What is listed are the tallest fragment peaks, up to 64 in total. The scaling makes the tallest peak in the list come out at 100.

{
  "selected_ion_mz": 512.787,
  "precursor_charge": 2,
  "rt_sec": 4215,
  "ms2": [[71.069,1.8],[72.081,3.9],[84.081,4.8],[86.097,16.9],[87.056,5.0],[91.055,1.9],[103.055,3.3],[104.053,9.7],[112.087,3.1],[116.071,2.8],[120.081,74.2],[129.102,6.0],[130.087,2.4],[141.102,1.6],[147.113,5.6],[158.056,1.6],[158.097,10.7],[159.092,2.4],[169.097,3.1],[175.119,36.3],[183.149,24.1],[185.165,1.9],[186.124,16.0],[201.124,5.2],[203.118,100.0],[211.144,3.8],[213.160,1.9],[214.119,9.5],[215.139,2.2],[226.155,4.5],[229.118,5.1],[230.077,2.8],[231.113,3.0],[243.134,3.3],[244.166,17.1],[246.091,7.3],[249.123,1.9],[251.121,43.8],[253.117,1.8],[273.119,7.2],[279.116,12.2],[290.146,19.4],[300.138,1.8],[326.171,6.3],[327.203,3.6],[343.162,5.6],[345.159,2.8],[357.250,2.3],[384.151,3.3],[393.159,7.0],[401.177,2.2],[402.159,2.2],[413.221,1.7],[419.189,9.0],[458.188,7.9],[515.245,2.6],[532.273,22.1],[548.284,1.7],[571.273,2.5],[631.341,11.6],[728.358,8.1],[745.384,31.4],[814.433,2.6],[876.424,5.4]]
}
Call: PIDINDLPK
Est. probability: 65%
Measured neutral mass: 1023.559 Da
Fragment ions: 183.149 = a2, 244.166 = y2, 86.097 = L/I immonium, 326.171 = b3, 129.102 = y1-H2O, 147.113 = y1, 87.056 = N immonium, 84.081 = K-NH3 immonium, 226.155 = y2-H2O, 211.144 = b2, 814.433 = y7, 130.087 = y1-NH3, 357.250 = y3

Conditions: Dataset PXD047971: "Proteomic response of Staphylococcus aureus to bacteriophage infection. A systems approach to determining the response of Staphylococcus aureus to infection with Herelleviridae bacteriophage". The sample derives from Staphylococcus aureus. The sample: strain: SA191REV (sequence type 239); material: cells; medium: LB. Proteolysis: trypsin. For these measurements the instrument was Q Exactive HF.